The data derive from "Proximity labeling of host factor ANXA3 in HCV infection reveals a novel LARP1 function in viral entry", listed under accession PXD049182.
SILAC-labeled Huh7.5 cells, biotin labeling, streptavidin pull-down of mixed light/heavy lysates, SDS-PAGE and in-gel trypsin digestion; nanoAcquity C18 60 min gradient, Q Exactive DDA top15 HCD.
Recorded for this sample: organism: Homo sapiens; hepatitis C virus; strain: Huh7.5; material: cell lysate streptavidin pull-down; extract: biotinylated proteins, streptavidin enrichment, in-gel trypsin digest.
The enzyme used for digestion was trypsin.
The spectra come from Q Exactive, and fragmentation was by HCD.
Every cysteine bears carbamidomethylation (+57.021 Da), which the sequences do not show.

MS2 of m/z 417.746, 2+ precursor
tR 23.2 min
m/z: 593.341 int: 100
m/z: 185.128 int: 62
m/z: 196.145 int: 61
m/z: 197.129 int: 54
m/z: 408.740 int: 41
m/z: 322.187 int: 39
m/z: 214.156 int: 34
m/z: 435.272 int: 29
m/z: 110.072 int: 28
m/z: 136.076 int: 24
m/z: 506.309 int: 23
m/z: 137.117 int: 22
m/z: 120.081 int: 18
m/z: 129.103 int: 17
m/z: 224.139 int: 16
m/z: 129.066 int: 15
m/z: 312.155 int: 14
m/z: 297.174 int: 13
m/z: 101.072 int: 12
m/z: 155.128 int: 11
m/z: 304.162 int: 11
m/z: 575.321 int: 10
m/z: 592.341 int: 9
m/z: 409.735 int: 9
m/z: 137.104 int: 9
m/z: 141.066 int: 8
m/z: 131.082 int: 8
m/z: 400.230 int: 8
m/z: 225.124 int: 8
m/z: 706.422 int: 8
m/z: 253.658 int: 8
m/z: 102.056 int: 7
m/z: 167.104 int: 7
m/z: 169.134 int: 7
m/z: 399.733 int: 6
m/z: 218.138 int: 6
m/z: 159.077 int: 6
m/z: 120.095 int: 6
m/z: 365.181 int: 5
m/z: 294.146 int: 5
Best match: QLSALHR(+10) (99%)
Share of listed intensity explained: 58%; Bonds covered: 6 of 6; Residues whose order the peaks leave open: none
Fragment annotation:
m/z: 593.341 int: 100 ion: y5
m/z: 185.128 int: 62 ion: y1
m/z: 196.145 int: 61 ion: ?
m/z: 197.129 int: 54 ion: ?
m/z: 408.740 int: 41 ion: precursor-H2O++
m/z: 322.187 int: 39 ion: y2
m/z: 214.156 int: 34 ion: a2
m/z: 435.272 int: 29 ion: y3
m/z: 110.072 int: 28 ion: immonium H
m/z: 136.076 int: 24 ion: ?
m/z: 506.309 int: 23 ion: y4
m/z: 137.117 int: 22 ion: ?
m/z: 120.081 int: 18 ion: ?
m/z: 129.103 int: 17 ion: ?
m/z: 224.139 int: 16 ion: b2-H2O
m/z: 129.066 int: 15 ion: ?
m/z: 312.155 int: 14 ion: b3-NH3
m/z: 297.174 int: 13 ion: y5++
m/z: 101.072 int: 12 ion: a1
m/z: 155.128 int: 11 ion: ?
m/z: 304.162 int: 11 ion: ?
m/z: 575.321 int: 10 ion: ?
m/z: 592.341 int: 9 ion: ?
m/z: 409.735 int: 9 ion: ?
m/z: 137.104 int: 9 ion: ?
m/z: 141.066 int: 8 ion: internal SA-H2O
m/z: 131.082 int: 8 ion: internal SA-CO
m/z: 400.230 int: 8 ion: ?
m/z: 225.124 int: 8 ion: b2-NH3
m/z: 706.422 int: 8 ion: y6
m/z: 253.658 int: 8 ion: y4++
m/z: 102.056 int: 7 ion: ?
m/z: 167.104 int: 7 ion: ?
m/z: 169.134 int: 7 ion: ?
m/z: 399.733 int: 6 ion: ?
m/z: 218.138 int: 6 ion: ?
m/z: 159.077 int: 6 ion: internal SA
m/z: 120.095 int: 6 ion: ?
m/z: 365.181 int: 5 ion: ?
m/z: 294.146 int: 5 ion: ?